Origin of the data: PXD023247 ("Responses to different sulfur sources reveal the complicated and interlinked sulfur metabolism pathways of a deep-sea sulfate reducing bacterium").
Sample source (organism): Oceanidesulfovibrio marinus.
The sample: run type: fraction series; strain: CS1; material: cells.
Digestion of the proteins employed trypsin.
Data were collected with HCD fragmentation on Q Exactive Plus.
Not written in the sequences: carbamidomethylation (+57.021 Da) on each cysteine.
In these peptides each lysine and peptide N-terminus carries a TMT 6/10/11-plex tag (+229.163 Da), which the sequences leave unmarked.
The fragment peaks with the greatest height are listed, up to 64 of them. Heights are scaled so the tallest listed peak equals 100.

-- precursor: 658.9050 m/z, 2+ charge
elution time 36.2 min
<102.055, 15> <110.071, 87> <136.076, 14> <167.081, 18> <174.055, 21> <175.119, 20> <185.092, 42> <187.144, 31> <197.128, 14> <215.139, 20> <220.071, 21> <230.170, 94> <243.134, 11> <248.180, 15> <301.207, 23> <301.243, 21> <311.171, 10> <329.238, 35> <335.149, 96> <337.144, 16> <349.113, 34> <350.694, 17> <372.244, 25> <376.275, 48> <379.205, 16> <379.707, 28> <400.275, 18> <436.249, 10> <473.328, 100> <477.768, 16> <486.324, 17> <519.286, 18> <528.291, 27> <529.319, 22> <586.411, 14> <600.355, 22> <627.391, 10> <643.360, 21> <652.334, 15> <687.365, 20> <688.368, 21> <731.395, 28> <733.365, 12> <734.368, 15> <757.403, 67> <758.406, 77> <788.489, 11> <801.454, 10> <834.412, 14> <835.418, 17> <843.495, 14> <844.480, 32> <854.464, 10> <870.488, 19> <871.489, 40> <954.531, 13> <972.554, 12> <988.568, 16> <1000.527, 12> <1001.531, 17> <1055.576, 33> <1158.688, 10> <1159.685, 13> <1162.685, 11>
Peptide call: VAEAMLPK
P(correct): 99%
Elemental formula: C54[13C]8H107N11[15N]2O15S | Theoretical neutral mass: 1315.7939 Da | Mass error: +1.1 ppm | Explained intensity: 29% | Stretches of unproven order: none
Fragment ions:
ion	m/z
immonium E	102.06
tag ion	230.17
a1	301.24
b1	329.24
y1	376.28
b2	400.28
y2	473.33
b3	529.32
y3	586.41
b4	600.36
b5	731.40
y5	788.49
b6	844.48
y7	988.57